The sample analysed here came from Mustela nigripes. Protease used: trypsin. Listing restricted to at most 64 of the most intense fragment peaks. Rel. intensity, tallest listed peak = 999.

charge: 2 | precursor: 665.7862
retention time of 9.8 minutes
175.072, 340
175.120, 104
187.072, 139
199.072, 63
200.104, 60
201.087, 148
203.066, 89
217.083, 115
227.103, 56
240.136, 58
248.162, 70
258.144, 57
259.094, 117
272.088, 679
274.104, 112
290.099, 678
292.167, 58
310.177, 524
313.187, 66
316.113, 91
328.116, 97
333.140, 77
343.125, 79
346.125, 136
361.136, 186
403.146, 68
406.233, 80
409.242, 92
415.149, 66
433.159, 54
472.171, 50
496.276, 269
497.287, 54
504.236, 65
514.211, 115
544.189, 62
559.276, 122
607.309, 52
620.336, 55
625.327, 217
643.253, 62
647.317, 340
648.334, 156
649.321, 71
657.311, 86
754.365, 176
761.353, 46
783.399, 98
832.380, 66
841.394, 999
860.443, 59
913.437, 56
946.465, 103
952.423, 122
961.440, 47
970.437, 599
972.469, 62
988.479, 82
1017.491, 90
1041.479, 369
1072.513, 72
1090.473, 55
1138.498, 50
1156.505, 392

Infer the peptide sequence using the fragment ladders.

A neutral mass of 1329.558 Da follows from the precursor at m/z 665.7862 with charge 2+.

Beginning at water plus a proton (19.018), read the y ions from the C-terminus:
y2 310.177: +291.159 = tentatively K + Y, order unknown
y3 409.242: +99.065 = V
y4 496.276: +87.034 = S
y5 625.327: +129.051 = E
y6 754.365: +129.038 = E
y7 841.394: +87.029 = S
y8 970.437: +129.043 = E
y9 1041.479: +71.042 = A
y10 1156.505: +115.026 = D
Spacing between the final y ion and MH+: 174.06 = maybe S + S

b series, read from the N-terminus, beginning at a proton (1.007):
b2 175.072: +174.065 = maybe S + S
b3 290.099: +115.027 = D
b4 361.136: +71.037 = A

Combined: (174.065 Da)DAESEESV(291.159 Da). These steps give only the mass of each gap.

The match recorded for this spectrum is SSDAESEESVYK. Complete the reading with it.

The gap of 174.065 is SS, calculated 174.064.
The gap of 291.159 is YK, calculated 291.158.
The whole peptide comes to 1329.557 Da, against 1329.558 measured.

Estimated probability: 99%
Fragment ions: 175.07 (b2), 187.07 (internal-DA), 199.07 (internal-ES-H2O), 201.09 (internal-AE), 203.07 (internal-SD), 217.08 (internal-ES), 259.09 (internal-EE), 272.09 (b3-H2O), 274.10 (internal-SDA), 290.10 (b3), 292.17 (y2-H2O), 310.18 (y2), 316.11 (internal-DAE), 328.12 (internal-ESE-H2O), 333.14 (a4), 343.13 (b4-H2O), 346.13 (internal-ESE), 361.14 (b4), 403.15 (internal-SDAE), 409.24 (y3), 433.16 (internal-SEES), 472.17 (b5-H2O), 496.28 (y4), 607.31 (y5-H2O), 625.33 (y5), 754.37 (y6), 841.39 (y7), 952.42 (y8-H2O), 970.44 (y8), 1041.48 (y9), 1138.50 (y10-H2O), 1156.51 (y10)